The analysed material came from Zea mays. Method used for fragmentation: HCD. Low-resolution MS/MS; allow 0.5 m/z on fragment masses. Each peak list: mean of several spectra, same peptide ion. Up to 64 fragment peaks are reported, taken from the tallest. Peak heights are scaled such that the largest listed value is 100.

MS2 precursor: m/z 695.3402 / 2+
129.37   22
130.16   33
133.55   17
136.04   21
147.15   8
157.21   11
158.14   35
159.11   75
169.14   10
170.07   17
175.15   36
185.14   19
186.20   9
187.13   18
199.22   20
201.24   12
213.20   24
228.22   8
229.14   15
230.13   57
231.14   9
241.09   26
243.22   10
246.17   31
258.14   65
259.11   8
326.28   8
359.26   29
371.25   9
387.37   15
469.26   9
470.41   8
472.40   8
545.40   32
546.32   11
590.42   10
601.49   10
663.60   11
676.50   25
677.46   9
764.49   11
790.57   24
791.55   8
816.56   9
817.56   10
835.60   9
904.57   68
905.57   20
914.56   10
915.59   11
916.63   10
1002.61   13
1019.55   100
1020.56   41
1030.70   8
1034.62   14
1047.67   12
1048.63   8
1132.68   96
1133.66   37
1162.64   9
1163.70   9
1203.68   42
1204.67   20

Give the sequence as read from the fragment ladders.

The precursor sits at m/z 695.3402 with charge 2+, so the neutral mass is 1388.666 Da.

y series, read from the C-terminus, beginning at water plus a proton (19.018):
y1 175.15: +156.13 = R
y2 246.17: +71.02 = A
y3 359.26: +113.09 = L/I
y4 545.40: +186.14 = W
y5 676.50: +131.10 = M
y6 790.57: +114.07 = N
y7 904.57: +114.00 = N
y8 1019.55: +114.98 = D
y9 1132.68: +113.13 = L/I
y10 1203.68: +71.00 = A
Last y -> MH+ (whole peptide): 185.99 = W

The b ladder begins at 1.007 (a proton) and is read from the N-terminus:
b2 258.14: +257.13 = a gap (could be A + W, or E + K/Q, or R + T, in either order)
b3 371.25: +113.11 = L/I

The assignment is WAIDNNMWLAR, and calculation gives its mass as 1388.666 Da. Telling L from I takes more than these masses.

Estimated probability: 99%
Peaks accounted for: 175.15: y(1) | 246.17: y(2) | 359.26: y(3) | 545.40: y(4) | 676.50: y(5) | 790.57: y(6) | 904.57: y(7) | 1019.55: y(8) | 1132.68: y(9) | 1203.68: y(10) | 258.14: b(2) | 371.25: b(3) | 157.21: y(1)-18 | 158.14: y(1)-17 | 228.22: y(2)-18 | 230.13: a(2) | 546.32: y(4) M+1 | 677.46: y(5) M+1 | 791.55: y(6) M+1 | 905.57: y(7) M+1 | 1020.56: y(8) M+1 | 1133.66: y(9) M+1 | 1204.67: y(10) M+1